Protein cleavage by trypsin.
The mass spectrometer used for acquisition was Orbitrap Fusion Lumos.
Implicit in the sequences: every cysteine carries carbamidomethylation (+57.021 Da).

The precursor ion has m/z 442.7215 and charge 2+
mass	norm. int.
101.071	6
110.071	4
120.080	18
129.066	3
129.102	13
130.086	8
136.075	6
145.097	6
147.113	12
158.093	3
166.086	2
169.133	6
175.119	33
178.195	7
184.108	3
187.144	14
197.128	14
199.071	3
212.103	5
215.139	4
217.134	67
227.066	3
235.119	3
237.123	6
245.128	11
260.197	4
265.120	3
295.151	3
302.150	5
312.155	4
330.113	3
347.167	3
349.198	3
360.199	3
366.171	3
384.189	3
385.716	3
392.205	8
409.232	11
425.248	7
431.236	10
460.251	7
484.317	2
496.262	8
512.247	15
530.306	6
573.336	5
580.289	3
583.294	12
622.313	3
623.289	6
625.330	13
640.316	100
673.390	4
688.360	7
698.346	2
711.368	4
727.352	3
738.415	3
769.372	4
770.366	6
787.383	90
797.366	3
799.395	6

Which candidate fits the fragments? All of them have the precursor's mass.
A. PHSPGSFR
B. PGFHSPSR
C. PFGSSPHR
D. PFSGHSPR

Choose C, PFGSSPHR.

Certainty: confident, 99%
Peak annotations:
110.071 imm. H
120.080 imm. F
158.093 y1-NH3
175.119 y1
217.134 a2
235.119 int PH
245.128 b2
295.151 y2-NH3
302.150 b3
392.205 y3-NH3
409.232 y3
496.262 y4
583.294 y5
623.289 y6-NH3
640.316 y6
769.372 y7-H2O
787.383 y7